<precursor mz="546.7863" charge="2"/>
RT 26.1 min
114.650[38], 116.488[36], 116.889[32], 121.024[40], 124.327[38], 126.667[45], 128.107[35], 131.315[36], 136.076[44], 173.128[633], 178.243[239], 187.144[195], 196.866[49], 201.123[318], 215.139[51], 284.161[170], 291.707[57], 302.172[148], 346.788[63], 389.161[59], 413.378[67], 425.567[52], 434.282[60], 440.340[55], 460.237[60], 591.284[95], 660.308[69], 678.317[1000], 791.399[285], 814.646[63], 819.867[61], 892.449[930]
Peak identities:
ion	m/z
y5	591.284
y6 +S	678.317
y7 +I	791.399
y8 +T	892.449
b2 +TV	201.123
b3 +T	302.172
y6-H2O	660.308
b3-H2O	284.161
a2	173.128
TI-CO internal	187.144
TI internal	215.139
ID: TVTISSNTNR (0.90)
Modified residues: none
Molecular formula: C43H77N15O18
Monoisotopic mass: 1091.5571 Da
Error: +0.9 ppm
Share of listed intensity explained: 76%
Bonds covered: 4 of 9
Precursor neutral mass: 1091.558 Da
Peptide ends: one end was not made by the enzyme
Residues whose order the peaks leave open: T1-V2, S6-R10

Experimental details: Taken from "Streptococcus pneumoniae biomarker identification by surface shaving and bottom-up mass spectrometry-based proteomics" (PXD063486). Origin (species): Streptococcus pneumoniae. Experimental condition: strain: CCUG 17113; material: intact cells (surface-shaved peptides); medium: Columbia agar with 5% horse blood; time: 18 h (stationary phase); extract: trypsin surface shaving; method: Orbitrap Fusion Lumos, DDA. Cleaved with trypsin.